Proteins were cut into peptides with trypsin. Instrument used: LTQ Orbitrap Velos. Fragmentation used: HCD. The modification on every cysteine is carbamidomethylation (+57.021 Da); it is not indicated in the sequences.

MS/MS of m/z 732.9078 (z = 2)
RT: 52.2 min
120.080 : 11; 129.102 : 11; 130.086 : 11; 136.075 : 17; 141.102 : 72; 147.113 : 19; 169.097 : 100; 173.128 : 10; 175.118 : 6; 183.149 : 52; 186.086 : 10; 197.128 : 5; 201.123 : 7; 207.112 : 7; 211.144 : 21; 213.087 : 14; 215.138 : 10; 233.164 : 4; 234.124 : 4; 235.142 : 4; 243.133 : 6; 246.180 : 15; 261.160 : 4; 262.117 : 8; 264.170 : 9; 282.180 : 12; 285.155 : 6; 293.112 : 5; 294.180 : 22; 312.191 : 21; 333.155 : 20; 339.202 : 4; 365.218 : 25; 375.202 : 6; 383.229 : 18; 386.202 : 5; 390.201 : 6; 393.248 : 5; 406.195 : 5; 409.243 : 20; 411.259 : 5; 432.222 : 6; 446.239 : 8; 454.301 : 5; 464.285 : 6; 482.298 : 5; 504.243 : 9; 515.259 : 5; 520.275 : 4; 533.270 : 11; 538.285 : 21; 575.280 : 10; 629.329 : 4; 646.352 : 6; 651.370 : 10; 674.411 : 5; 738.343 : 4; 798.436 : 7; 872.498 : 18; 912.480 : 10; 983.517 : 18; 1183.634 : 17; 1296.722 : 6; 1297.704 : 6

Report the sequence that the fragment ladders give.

Precursor record: m/z 732.9078 | charge 2+ | neutral mass 1463.801 Da.

y ladder from the C-terminus, baseline water + proton = 19.018:
y1 147.113: +128.095 = K
y2 246.180: +99.067 = V
y3 409.243: +163.063 = Y
y4 538.285: +129.042 = E
y5 651.370: +113.085 = L/I
y6 798.436: +147.066 = F
y7 912.480: +114.044 = N
y8 983.517: +71.037 = A
y10 1183.634: +200.117 = maybe L/I + S, or T + V; order not shown
y11 1296.722: +113.088 = L/I
End of the y ladder to MH+: 168.09 = maybe A + P; order not shown

b ladder from the N-terminus, baseline proton = 1.007:
b2 169.097: +168.090 = maybe A + P; order not shown
b3 282.180: +113.083 = L/I
b4 383.229: +101.049 = T
b5 482.298: +99.069 = V

Combined: <gap 168.090>LTVANFLEYVK. These steps give only the mass of each gap. Any L could be I.

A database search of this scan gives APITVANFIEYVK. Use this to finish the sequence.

168.090: AP, 168.090 by calculation
The peptide's calculated mass is 1463.802 Da.

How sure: very strong, 99%
Peak assignments: imm. F = 120.080; y1-H2O+ = 129.102; y1-NH3+ = 130.086; imm. Y = 136.075; a2+ = 141.102; y1+ = 147.113; b2+ = 169.097; TV-CO internal = 173.128; PI-CO internal = 183.149; AN internal = 186.086; IT-H2O internal = 197.128; TV internal = 201.123; PI internal = 211.144; IT internal = 215.138; FI-CO internal = 233.164; NF-CO internal = 234.124; IE internal = 243.133; y2+ = 246.180; FI internal = 261.160; NF internal = 262.117; b3-H2O+ = 264.170; b3+ = 282.180; VAN internal = 285.155; EY internal = 293.112; PIT-H2O internal = 294.180; PIT internal = 312.191; ANF internal = 333.155; b4-H2O+ = 365.218; NFI internal = 375.202; b4+ = 383.229; TVAN internal = 386.202; FIE internal = 390.201; IEY internal = 406.195; y3+ = 409.243; PITV internal = 411.259; VANF internal = 432.222; ANFI internal = 446.239; a5+ = 454.301; b5-H2O+ = 464.285; b5+ = 482.298; NFIE internal = 504.243; y4-H2O+ = 520.275; y4+ = 538.285; y5+ = 651.370; y6+ = 798.436; y7+ = 912.480; y8+ = 983.517; y10+ = 1183.634; y11+ = 1296.722